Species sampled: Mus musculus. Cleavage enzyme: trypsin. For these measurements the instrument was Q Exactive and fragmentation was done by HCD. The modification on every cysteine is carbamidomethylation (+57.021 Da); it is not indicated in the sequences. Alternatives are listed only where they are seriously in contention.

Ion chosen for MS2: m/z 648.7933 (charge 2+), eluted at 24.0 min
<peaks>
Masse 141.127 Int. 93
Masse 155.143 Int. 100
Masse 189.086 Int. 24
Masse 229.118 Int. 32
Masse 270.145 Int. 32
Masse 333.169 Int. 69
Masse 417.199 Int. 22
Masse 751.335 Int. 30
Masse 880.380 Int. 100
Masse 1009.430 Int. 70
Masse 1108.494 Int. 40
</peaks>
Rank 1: STVEESSEEATK, probability 90%
Mods: none; Elemental formula: C51H85N13O26; Theoretical neutral mass: 1295.5729 Da; Precursor error: -0.6 ppm; Share of listed intensity explained: 57%; Bonds covered: 4 of 11; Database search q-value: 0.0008; From protein: Cardiomyopathy-associated protein 5 (Cmya5, Q70KF4); Location: 2751-2762; Taxon: Mus musculus; Neutral mass: 1295.572 Da; Order taken from the database: S1-T2, S6-K12
Fragment matches: 751.335 y7; 880.380 y8; 1009.430 y9; 1108.494 y10; 189.086 b2; 417.199 b4; 270.145 b3-H2O; 229.118 int(VE)